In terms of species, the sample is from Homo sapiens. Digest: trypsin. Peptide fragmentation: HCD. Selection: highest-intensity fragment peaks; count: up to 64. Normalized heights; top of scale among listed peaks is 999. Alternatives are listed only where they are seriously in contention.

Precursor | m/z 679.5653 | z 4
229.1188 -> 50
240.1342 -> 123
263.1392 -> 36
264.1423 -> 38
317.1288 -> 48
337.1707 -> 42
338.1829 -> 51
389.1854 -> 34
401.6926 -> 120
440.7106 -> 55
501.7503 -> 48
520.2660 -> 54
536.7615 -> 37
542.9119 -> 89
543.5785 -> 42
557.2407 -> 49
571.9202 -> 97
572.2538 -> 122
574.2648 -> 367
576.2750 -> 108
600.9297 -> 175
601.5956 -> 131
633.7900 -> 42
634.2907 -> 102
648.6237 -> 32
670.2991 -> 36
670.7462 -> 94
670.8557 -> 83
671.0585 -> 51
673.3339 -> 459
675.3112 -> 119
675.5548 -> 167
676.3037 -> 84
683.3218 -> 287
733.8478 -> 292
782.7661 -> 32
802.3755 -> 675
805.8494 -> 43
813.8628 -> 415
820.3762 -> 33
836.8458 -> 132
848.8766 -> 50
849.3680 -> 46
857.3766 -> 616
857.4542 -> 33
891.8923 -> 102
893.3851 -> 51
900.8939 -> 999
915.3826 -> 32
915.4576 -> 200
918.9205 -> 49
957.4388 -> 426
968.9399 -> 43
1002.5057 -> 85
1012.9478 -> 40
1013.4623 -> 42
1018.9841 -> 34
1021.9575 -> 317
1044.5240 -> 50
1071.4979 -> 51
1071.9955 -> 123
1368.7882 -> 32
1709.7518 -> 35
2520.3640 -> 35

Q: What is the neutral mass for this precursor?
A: The m/z less the proton mass (1.00728), all multiplied by 4, is 2714.232 Da.

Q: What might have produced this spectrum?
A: KEMGQVEISSC(cam)TVDRDTVC(cam)GC(cam)RK (high, 99%)

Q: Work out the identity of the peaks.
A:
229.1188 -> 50 [internal VE]
240.1342 -> 123 [b2-H2O+]
263.1392 -> 36 [?]
264.1423 -> 38 [?]
317.1288 -> 48 [internal MGQ]
337.1707 -> 42 [b6++]
338.1829 -> 51 [?]
389.1854 -> 34 [b3+]
401.6926 -> 120 [b7++]
440.7106 -> 55 [y7++]
501.7503 -> 48 [b9++]
520.2660 -> 54 [y4+]
536.7615 -> 37 [?]
542.9119 -> 89 [y13+++]
543.5785 -> 42 [?]
557.2407 -> 49 [b5-NH3+]
571.9202 -> 97 [y14+++]
572.2538 -> 122 [y14+++ iso1]
574.2648 -> 367 [b5+]
576.2750 -> 108 [y9++]
600.9297 -> 175 [y15+++]
601.5956 -> 131 [?]
633.7900 -> 42 [y10++]
634.2907 -> 102 [?]
648.6237 -> 32 [?]
670.2991 -> 36 [?]
670.7462 -> 94 [?]
670.8557 -> 83 [?]
671.0585 -> 51 [?]
673.3339 -> 459 [b6+]
675.3112 -> 119 [p-NH3++++]
675.5548 -> 167 [?]
676.3037 -> 84 [?]
683.3218 -> 287 [y11++]
733.8478 -> 292 [y12++]
782.7661 -> 32 [?]
802.3755 -> 675 [b7+]
805.8494 -> 43 [?]
813.8628 -> 415 [y13++]
820.3762 -> 33 [?]
836.8458 -> 132 [?]
848.8766 -> 50 [?]
849.3680 -> 46 [?]
857.3766 -> 616 [y14++]
857.4542 -> 33 [?]
891.8923 -> 102 [y15-H2O++]
893.3851 -> 51 [?]
900.8939 -> 999 [y15++]
915.3826 -> 32 [?]
915.4576 -> 200 [b8+]
918.9205 -> 49 [?]
957.4388 -> 426 [y16++]
968.9399 -> 43 [b17++]
1002.5057 -> 85 [?]
1012.9478 -> 40 [y17-H2O++]
1013.4623 -> 42 [?]
1018.9841 -> 34 [?]
1021.9575 -> 317 [y17++]
1044.5240 -> 50 [?]
1071.4979 -> 51 [y18++]
1071.9955 -> 123 [y18++ iso1]
1368.7882 -> 32 [?]
1709.7518 -> 35 [?]
2520.3640 -> 35 [?]

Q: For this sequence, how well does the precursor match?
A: The calculated m/z equals 679.5634; accordingly, the error equals +2.8 ppm.

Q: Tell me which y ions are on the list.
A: y4, y7, y9, y10, y11, y12, y13, y14, y15, y16, y17 and y18.